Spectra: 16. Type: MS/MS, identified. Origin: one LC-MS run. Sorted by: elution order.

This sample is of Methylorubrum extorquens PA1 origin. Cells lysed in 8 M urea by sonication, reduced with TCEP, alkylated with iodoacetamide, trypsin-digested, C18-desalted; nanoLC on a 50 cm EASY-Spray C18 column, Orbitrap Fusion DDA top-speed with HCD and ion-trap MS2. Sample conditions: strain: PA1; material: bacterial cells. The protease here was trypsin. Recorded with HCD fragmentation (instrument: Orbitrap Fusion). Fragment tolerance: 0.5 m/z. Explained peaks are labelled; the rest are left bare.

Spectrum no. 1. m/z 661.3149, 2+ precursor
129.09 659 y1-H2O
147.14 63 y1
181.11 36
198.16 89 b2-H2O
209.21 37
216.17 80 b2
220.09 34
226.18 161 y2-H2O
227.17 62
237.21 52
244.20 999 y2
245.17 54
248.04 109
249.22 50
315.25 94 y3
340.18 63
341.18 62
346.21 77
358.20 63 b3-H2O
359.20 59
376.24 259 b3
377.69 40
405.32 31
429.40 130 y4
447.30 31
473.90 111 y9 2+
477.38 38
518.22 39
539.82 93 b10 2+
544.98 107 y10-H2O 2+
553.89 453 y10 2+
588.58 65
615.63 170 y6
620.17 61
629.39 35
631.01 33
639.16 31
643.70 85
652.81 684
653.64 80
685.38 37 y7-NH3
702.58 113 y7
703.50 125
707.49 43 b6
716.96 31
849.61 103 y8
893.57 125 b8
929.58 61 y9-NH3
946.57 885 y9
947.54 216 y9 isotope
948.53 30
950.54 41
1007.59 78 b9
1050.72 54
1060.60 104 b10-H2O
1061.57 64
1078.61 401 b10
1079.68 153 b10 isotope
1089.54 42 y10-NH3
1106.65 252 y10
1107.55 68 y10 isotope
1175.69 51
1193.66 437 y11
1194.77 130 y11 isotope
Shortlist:
1. KSC[Carbamidomethyl]PFSGENAPK (prob. 0.99)
PTMs: carbamidomethylation on C3
Calculated monoisotopic mass: 1320.6132 Da
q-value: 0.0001
Stretches of unproven order: G7-E8

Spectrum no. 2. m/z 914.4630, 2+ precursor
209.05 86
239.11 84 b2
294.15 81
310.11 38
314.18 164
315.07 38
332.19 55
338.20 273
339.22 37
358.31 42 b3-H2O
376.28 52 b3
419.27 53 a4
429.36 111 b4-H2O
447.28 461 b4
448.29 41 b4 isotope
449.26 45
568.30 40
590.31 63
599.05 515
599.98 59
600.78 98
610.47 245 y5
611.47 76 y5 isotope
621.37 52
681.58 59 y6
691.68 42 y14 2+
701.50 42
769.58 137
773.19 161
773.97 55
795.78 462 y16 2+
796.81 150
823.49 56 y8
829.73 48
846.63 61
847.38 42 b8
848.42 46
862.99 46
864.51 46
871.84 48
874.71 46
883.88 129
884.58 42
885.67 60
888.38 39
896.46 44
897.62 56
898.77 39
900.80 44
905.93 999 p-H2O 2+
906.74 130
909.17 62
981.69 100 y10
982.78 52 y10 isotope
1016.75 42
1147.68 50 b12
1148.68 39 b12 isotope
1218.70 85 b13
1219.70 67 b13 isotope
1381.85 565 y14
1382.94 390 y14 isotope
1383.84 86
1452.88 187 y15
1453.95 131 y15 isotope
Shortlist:
1. HTHAPSTDASAAAPPLQR (prob. 0.90)
PTMs: none
Calculated monoisotopic mass: 1826.9024 Da
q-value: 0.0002
Stretches of unproven order: H1-T2, P5-D8, A9-S10, P14-R18

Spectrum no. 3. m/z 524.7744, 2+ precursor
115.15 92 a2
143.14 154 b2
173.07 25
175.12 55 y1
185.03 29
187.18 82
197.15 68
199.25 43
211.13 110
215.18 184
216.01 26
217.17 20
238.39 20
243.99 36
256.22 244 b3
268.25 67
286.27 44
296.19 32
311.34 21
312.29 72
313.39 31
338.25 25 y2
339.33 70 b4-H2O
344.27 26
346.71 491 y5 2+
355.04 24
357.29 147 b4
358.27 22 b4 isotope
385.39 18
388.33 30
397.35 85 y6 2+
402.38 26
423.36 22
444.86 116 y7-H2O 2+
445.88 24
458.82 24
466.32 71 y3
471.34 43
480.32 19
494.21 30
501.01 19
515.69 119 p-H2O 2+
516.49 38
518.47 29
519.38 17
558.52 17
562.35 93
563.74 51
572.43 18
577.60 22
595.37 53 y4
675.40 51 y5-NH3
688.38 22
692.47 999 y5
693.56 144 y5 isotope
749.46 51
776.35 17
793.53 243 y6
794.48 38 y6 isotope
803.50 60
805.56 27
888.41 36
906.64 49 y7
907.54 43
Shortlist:
1. AALTPEQYR (prob. 0.99)
PTMs: none
Calculated monoisotopic mass: 1047.5349 Da
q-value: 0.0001
Stretches of unproven order: none

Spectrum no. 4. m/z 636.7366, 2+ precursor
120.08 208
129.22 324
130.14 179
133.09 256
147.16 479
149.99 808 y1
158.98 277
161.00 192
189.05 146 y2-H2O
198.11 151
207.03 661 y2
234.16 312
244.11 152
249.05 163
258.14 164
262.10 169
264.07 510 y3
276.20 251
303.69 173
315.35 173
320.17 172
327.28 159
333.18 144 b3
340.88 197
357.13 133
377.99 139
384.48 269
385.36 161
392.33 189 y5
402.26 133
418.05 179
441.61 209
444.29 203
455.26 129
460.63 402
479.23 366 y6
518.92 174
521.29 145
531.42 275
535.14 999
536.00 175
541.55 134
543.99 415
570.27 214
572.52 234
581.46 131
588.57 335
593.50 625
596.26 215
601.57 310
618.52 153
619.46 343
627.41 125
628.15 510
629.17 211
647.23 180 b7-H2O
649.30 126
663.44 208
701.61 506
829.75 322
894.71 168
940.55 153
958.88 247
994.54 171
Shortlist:
1. MNSGSGMESGAGGM (prob. 0.90)
PTMs: none
Calculated monoisotopic mass: 1271.4581 Da
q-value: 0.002
Stretches of unproven order: M1-S3, G4-E8, G10-A11

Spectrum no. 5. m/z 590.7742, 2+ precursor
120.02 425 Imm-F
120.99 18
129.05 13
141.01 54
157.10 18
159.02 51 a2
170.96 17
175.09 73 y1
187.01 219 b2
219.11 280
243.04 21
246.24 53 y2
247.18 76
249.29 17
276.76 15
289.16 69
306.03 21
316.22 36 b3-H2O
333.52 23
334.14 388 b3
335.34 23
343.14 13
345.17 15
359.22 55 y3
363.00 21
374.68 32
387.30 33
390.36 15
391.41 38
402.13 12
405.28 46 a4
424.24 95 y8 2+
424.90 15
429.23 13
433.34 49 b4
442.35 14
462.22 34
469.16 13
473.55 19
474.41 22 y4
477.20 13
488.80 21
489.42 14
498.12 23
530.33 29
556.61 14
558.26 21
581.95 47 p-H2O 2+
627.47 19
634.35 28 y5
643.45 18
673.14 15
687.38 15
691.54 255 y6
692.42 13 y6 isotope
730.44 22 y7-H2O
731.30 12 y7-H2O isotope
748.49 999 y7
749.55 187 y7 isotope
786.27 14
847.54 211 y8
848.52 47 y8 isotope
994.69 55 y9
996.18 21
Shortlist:
1. GEFVGGC[Carbamidomethyl]DIAR (prob. 0.99)
PTMs: carbamidomethylation on C7
Calculated monoisotopic mass: 1179.5343 Da
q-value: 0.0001
Stretches of unproven order: G1-E2

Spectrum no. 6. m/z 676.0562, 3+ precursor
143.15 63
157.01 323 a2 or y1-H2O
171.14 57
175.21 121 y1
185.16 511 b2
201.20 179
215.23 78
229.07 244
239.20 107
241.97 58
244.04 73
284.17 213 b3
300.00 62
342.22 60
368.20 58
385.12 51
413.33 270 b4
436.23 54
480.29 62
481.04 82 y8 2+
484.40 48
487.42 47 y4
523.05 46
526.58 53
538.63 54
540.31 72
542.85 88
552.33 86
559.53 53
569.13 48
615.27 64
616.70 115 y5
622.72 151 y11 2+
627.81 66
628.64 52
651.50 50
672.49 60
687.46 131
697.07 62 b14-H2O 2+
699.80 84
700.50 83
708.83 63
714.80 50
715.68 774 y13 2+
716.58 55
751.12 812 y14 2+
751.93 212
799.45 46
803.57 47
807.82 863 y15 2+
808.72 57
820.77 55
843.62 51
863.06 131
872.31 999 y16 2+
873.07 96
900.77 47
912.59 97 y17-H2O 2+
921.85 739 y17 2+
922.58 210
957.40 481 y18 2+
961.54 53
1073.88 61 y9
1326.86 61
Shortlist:
1. IAVELAGEGLISKEEAIKR (prob. 0.99)
PTMs: none
Calculated monoisotopic mass: 2025.1470 Da
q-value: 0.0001
Stretches of unproven order: G7-E8, G9-L10, S12-E14, A16-K18

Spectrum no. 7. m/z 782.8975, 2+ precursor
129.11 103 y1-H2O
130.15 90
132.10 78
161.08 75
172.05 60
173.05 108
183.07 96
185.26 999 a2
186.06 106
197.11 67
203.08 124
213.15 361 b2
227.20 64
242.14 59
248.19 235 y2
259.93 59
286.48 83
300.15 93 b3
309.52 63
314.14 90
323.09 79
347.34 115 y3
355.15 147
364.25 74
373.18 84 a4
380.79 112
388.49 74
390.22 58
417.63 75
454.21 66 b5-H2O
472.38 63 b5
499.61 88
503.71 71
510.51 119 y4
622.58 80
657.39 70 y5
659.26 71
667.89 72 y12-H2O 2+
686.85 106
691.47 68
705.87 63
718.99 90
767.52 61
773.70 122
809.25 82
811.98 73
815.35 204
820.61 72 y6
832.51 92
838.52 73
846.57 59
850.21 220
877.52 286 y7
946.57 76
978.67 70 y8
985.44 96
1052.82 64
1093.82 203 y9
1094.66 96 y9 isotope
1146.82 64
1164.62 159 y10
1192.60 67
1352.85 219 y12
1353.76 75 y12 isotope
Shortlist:
1. LVSTADTGYFYVTK (prob. 0.99)
PTMs: none
Calculated monoisotopic mass: 1563.7821 Da
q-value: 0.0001
Stretches of unproven order: L1-V2, T13-K14

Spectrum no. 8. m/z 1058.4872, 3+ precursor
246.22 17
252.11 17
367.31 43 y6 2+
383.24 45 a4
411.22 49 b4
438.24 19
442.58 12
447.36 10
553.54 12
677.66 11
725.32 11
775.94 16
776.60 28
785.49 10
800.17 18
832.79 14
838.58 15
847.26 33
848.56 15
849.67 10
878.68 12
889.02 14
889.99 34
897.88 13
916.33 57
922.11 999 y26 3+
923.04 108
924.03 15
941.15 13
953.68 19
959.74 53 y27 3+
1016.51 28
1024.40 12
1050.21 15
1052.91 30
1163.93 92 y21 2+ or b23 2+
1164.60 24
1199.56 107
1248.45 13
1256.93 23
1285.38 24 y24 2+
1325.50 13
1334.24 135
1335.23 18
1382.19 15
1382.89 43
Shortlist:
1. [Gln->pyro-Glu]-QADLPPGDAPEGHEILTGGTRDDDAWTEAR (prob. 0.90)
PTMs: cyclisation to pyroglutamate on the N-terminus
Calculated monoisotopic mass: 3172.4334 Da
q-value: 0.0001
Stretches of unproven order: Q1-D3, G7-D24, A25-R30

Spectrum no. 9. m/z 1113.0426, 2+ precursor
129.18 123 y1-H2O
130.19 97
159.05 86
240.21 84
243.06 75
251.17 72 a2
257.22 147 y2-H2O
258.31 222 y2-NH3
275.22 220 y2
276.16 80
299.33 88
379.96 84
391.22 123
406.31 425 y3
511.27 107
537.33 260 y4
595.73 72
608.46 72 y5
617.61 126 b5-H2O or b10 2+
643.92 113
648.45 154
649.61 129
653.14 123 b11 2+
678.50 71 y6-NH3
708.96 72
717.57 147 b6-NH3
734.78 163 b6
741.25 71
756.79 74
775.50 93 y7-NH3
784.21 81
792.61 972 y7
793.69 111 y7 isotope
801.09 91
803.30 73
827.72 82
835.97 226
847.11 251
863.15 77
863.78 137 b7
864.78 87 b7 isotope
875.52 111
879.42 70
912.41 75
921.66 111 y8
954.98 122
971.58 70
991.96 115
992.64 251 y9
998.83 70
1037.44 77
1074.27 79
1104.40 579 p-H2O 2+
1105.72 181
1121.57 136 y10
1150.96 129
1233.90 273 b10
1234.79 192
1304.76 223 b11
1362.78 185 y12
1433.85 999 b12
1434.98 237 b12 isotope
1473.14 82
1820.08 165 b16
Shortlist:
1. FMTVRVEQLEAEPSAMMQK (prob. 0.99)
PTMs: none
Calculated monoisotopic mass: 2224.0690 Da
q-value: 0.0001
Stretches of unproven order: F1-V6, Q8-L9, P13-S14, Q18-K19

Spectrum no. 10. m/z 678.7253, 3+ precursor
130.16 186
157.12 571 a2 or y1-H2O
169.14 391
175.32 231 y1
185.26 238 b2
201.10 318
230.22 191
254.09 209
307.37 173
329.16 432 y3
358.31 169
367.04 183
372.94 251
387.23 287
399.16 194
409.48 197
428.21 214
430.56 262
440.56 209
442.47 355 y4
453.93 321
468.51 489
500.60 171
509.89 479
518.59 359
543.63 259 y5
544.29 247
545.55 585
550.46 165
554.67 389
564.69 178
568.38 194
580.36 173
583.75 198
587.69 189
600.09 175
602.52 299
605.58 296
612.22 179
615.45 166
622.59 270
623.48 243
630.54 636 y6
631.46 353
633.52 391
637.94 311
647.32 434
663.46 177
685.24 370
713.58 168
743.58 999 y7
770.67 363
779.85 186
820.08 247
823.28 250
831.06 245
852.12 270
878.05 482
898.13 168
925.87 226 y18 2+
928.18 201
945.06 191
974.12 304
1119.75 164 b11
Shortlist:
1. ALPAIEKAPEVTALSTLPGR (prob. 0.90)
PTMs: none
Calculated monoisotopic mass: 2033.1521 Da
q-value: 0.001
Stretches of unproven order: A1-L2, P3-V11, T12-A13, P18-G19

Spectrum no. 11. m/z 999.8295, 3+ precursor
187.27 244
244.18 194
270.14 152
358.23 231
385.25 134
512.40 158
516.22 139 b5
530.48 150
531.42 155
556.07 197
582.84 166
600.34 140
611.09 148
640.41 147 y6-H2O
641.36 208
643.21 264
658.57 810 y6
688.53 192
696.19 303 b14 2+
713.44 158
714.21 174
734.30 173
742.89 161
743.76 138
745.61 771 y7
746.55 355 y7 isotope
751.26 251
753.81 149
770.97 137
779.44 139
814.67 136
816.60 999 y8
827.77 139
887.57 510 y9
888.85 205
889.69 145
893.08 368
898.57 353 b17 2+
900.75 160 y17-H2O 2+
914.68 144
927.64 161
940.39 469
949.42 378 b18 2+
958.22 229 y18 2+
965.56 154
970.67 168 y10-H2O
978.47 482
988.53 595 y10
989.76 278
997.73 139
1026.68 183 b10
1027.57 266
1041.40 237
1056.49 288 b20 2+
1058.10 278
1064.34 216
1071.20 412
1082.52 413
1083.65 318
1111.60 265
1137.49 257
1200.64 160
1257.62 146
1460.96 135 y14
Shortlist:
1. GAC[Carbamidomethyl]RAPDGQIGPPLFEETITAASPSEAVR (prob. 0.90)
PTMs: carbamidomethylation on C3
Calculated monoisotopic mass: 2996.4662 Da
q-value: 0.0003
Stretches of unproven order: G1-A5, P6-I10, P12-L14, P24-R29

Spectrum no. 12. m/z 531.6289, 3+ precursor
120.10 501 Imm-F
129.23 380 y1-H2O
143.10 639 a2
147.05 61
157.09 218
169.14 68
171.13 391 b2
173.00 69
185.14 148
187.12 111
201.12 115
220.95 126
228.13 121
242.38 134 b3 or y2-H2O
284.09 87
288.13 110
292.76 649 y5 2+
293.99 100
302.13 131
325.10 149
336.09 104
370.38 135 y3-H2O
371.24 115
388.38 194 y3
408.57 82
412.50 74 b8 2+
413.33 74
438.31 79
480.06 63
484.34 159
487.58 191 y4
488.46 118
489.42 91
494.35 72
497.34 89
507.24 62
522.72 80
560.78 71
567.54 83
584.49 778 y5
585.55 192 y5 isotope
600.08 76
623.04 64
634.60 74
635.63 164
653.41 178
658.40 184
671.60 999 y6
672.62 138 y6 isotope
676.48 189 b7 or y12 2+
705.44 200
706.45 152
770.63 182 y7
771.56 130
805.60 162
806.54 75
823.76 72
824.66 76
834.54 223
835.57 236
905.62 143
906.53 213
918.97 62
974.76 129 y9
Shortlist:
1. AVAETFGFVSPVQIK (prob. 0.99)
PTMs: none
Calculated monoisotopic mass: 1591.8610 Da
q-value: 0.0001
Stretches of unproven order: A1-V2, A3-F6, G7-F8, Q13-K15

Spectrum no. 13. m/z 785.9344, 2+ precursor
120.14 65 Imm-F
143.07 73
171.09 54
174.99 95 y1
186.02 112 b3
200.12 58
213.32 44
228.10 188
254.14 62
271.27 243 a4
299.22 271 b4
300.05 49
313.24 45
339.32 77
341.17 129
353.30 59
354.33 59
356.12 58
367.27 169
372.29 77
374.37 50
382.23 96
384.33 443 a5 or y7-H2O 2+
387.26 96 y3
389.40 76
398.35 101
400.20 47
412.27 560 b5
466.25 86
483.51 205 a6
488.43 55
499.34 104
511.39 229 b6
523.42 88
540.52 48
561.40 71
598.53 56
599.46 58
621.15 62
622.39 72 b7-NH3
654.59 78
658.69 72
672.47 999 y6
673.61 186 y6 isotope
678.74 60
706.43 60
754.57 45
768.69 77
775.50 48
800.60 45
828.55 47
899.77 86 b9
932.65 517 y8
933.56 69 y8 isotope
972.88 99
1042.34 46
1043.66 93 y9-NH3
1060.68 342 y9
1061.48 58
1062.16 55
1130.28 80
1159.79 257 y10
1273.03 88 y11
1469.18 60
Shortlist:
1. AGGLLVQFLPTSPDR (prob. 0.99)
PTMs: none
Calculated monoisotopic mass: 1569.8515 Da
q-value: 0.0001
Stretches of unproven order: A1-G3, F8-L9, P10-S12, P13-D14

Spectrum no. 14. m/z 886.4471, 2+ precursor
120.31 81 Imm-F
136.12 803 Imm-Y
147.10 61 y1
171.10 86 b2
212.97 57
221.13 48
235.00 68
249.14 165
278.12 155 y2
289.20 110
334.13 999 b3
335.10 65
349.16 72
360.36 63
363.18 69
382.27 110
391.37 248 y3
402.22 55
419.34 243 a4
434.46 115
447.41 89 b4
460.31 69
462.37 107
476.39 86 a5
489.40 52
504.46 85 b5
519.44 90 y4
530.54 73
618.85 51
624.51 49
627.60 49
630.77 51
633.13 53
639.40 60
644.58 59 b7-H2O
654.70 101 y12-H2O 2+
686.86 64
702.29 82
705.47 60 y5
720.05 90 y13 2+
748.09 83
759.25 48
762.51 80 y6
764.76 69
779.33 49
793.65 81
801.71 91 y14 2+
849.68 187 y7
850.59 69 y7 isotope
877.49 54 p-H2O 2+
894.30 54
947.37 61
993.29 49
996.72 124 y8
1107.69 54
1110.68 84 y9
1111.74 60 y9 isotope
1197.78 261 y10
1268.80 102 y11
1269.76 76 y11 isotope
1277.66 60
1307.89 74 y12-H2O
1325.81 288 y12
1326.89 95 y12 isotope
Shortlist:
1. IGYIGASNFSGWQLMK (prob. 0.99)
PTMs: none
Calculated monoisotopic mass: 1770.8763 Da
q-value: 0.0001
Stretches of unproven order: I1-G2

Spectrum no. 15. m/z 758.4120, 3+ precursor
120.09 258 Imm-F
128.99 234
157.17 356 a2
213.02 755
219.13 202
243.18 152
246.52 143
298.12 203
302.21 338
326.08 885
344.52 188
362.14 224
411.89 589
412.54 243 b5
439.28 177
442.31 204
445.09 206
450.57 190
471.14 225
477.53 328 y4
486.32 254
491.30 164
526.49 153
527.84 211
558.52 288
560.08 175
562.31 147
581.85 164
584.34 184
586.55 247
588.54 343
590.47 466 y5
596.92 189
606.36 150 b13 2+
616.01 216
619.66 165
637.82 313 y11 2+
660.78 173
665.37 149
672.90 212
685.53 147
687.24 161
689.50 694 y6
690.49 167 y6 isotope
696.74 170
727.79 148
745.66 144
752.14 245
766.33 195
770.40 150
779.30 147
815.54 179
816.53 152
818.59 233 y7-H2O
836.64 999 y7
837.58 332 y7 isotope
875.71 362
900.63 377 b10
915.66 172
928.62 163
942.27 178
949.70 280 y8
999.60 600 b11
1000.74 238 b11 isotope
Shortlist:
1. ALGGIKDMGGVPDLLFVIDTNK (prob. 0.90)
PTMs: none
Calculated monoisotopic mass: 2272.2137 Da
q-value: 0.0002
Stretches of unproven order: A1-I5, K6-G10, P12-D13, D19-K22

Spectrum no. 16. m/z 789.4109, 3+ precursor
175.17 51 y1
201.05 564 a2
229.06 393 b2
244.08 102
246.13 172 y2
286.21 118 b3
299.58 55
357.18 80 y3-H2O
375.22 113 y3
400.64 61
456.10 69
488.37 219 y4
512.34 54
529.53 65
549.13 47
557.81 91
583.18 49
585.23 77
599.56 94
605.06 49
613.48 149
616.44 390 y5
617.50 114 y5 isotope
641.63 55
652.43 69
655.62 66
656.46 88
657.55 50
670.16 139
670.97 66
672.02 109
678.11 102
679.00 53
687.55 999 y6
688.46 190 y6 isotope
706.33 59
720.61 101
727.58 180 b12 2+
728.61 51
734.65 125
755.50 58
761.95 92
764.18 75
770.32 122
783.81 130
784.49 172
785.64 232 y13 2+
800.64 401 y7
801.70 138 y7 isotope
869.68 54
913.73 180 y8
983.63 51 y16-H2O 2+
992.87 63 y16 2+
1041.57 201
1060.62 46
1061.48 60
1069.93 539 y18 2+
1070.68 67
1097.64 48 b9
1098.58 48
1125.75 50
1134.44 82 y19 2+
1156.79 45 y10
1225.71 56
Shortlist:
1. VEGPWDIHYIDQLLAQLEAR (prob. 0.99)
PTMs: none
Calculated monoisotopic mass: 2365.2066 Da
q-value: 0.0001
Stretches of unproven order: W5-I7, H8-Y9, D11-Q12